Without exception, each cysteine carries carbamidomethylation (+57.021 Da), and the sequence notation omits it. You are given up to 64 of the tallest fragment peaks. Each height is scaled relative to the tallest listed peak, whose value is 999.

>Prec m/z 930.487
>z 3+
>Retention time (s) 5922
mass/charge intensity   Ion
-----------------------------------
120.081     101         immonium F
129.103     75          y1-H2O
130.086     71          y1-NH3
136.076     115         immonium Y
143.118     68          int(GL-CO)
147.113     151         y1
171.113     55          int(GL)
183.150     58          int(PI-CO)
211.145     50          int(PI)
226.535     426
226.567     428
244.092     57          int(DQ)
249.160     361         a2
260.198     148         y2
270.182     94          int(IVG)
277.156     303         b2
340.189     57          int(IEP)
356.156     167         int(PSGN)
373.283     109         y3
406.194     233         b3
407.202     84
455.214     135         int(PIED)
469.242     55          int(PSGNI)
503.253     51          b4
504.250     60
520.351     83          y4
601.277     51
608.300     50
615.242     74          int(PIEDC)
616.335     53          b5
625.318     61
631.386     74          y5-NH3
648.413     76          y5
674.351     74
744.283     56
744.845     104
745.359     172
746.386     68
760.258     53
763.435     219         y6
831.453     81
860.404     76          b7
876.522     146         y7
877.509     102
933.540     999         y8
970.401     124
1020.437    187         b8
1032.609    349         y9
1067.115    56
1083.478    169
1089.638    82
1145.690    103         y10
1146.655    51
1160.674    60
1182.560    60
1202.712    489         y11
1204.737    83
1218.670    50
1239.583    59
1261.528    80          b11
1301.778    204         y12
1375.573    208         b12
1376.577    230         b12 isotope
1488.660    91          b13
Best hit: YIEPIEDCPSGNIVGLVGIDQFLLK
Match confidence: 99%
Mods: only the fixed ones | Theoretical neutral mass: 2788.4357 Da | Bonds covered: 20 of 24 | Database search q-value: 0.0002 | Source protein: Elongation factor 2 (FOMPIDRAFT_1023239, S8E972) | Position in protein: 441-465 | Measured neutral mass: 2788.439 Da | Stretches of unproven order: Y1-I2, E6-D7, P9-G11

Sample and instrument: The sample derives from Fomitopsis pinicola. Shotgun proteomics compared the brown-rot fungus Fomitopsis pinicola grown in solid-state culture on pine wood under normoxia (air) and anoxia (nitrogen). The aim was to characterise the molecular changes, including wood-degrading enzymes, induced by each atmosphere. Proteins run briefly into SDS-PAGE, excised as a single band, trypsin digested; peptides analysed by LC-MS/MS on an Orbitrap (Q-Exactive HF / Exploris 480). For digestion, trypsin was used. The experiment used Orbitrap Exploris 480 as its mass spectrometer.